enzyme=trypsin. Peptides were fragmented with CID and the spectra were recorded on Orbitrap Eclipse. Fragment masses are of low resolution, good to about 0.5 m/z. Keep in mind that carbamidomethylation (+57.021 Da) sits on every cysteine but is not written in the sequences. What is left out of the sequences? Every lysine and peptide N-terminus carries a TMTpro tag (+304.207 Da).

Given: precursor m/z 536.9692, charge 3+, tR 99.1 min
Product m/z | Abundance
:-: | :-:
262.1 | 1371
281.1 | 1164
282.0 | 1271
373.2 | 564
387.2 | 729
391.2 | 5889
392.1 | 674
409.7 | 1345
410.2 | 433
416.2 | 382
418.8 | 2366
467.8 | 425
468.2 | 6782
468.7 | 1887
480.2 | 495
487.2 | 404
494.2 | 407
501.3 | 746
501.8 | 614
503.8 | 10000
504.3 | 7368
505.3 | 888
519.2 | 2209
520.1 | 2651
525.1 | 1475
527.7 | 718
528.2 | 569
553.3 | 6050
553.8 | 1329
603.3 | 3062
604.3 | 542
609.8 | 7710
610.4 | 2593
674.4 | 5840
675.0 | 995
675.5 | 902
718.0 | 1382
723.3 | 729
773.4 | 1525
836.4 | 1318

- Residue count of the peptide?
  12 amino acid residues.

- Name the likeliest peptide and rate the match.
  1) GMETLVAVLESR (confidence 0.99)

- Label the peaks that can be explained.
  * 262.1 = y2
* 373.2 = y3-H2O
* 387.2 = y7^2
* 391.2 = y3
* 392.1 = y3+i
* 418.8 = b5^2
* 468.2 = b6^2
* 487.2 = y4-NH3
* 494.2 = y9^2
* 503.8 = b7^2
* 504.3 = y4
* 505.3 = y4+i
* 553.3 = b8^2
* 603.3 = y5
* 609.8 = b9^2
* 674.4 = y6 or b10^2
* 718.0 = b11^2
* 723.3 = b4
* 773.4 = y7
* 836.4 = b5

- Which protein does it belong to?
  Putative LacI-family transcriptional regulator (KY5_1444, A0A291Q4C8), residues 308 to 319.

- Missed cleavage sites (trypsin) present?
  None were missed.